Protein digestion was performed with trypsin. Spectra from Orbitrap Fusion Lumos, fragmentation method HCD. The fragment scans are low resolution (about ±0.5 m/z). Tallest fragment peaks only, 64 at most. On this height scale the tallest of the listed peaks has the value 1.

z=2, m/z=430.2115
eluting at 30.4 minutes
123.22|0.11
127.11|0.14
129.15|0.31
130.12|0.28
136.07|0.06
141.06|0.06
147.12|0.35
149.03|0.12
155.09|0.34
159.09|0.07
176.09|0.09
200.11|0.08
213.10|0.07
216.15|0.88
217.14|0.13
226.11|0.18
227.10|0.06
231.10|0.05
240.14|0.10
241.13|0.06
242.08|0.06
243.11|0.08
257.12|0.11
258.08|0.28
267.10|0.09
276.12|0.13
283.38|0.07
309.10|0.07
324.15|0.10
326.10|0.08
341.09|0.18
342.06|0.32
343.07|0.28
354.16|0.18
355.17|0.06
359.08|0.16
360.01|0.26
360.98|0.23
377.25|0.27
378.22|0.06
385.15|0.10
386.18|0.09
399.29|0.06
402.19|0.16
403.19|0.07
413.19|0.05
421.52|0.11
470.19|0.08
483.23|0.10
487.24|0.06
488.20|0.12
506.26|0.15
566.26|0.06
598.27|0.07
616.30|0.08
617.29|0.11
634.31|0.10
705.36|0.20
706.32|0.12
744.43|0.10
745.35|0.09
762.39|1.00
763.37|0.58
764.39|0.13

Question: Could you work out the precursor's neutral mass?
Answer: 858.408 Da, obtained as 2 × (m/z − 1.00728).

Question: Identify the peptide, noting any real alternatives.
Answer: PGAQETEK
Confidence: high, 99%

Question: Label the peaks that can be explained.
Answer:
| m/z | ion |
|---|---|
| 127.11 | a2 |
| 129.15 | y1-H2O |
| 147.12 | y1 |
| 155.09 | b2 |
| 226.11 | b3 |
| 276.12 | y2 |
| 354.16 | b4 |
| 355.17 | b4 13C |
| 377.25 | y3 |
| 378.22 | y3 13C |
| 483.23 | b5 |
| 488.20 | y4-H2O |
| 506.26 | y4 |
| 566.26 | b6-H2O |
| 616.30 | y5-H2O |
| 617.29 | y5-NH3 |
| 634.31 | y5 |
| 705.36 | y6 |
| 762.39 | y7 |
| 763.37 | y7 13C |

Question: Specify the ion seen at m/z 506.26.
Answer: The signal at m/z 506.26 is annotated y4: the last 4 residues (ETEK), charge 1+.